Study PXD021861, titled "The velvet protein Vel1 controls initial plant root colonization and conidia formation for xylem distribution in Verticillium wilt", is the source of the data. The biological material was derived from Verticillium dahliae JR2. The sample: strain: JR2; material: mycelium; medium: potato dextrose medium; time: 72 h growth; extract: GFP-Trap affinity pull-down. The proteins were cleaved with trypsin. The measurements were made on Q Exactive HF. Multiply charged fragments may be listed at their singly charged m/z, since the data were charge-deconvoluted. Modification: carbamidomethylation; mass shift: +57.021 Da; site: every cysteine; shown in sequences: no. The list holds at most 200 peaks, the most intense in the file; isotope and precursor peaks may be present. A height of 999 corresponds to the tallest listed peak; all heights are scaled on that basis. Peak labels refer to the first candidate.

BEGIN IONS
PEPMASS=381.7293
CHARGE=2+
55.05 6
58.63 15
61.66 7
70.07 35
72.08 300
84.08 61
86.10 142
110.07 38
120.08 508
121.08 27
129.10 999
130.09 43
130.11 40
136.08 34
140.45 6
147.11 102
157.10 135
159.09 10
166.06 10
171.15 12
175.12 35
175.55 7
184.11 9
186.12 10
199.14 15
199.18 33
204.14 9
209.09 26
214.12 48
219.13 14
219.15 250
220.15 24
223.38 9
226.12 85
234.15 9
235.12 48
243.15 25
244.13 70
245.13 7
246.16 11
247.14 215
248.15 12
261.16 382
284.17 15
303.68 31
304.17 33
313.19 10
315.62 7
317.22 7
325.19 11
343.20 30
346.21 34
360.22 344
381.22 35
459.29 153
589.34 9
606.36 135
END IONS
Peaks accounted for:
147.11  y1
261.16  y2
360.22  y3
459.29  y4
606.36  y5
303.68  y5++
157.10  b2
304.17  b3
130.09  y1-NH3
243.15  y2-H2O
244.13  y2-NH3
343.20  y3-NH3
589.34  y5-NH3
129.10  a2
171.15  internal VV-CO
186.12  internal VN-CO
199.14  internal VV
214.12  internal VN
219.15  internal VF-CO
247.14  internal VF
313.19  internal VVN
346.21  internal VFV
72.08  imm(V)
84.08  imm(K-NH3)
120.08  imm(F)
121.08  imm(F) iso1
130.11  a2 iso1
220.15  internal VF-CO iso1
245.13  y2-NH3 iso1
248.15  internal VF iso1
Possible peptides:
1. GVFVVNK	98%
Formula: C36H59N9O9
Monoisotopic mass: 761.4436 Da
Source protein: thioredoxin-dependent peroxiredoxin (BJF96_g2631, A0A2J8CB00)
Species: Verticillium dahliae